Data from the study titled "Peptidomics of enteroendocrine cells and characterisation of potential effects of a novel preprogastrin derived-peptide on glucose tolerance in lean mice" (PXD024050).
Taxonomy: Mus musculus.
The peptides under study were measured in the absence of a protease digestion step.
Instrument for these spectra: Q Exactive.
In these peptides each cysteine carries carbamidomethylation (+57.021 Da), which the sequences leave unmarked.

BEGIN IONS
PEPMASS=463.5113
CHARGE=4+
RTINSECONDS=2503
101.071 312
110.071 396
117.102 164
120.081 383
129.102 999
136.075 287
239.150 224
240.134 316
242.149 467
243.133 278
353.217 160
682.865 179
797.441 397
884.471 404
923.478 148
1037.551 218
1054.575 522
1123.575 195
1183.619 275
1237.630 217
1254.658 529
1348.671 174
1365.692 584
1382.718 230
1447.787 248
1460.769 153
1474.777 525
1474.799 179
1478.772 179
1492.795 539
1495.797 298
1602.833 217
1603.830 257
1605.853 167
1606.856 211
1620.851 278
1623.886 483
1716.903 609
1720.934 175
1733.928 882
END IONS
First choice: VQKLQAEGLSPRFHQL, almost certain, 99%
Calculated mass: 1850.0163 Da; Intensity explained: 55%; From protein: Carbonyl reductase [NADPH] 1 (Cbr1, P48758); Residues: 47-62; Neutral mass: 1850.016 Da; Order taken from the database: V1-Q2, G8-L9, P11-L16
Fragment annotation: 101.071 imm(Q), 110.071 imm(H), 120.081 imm(F), 242.149 y2-H2O, 243.133 y2-NH3, 682.865 y12-H2O++, 797.441 b7, 884.471 y7, 1037.551 b10-NH3, 1054.575 b10, 1183.619 y10, 1237.630 y11-NH3, 1254.658 y11, 1365.692 y12-NH3, 1382.718 y12, 1478.772 y13-NH3, 1495.797 y13, 1606.856 y14-NH3, 1623.886 y14, 1733.928 y15-H2O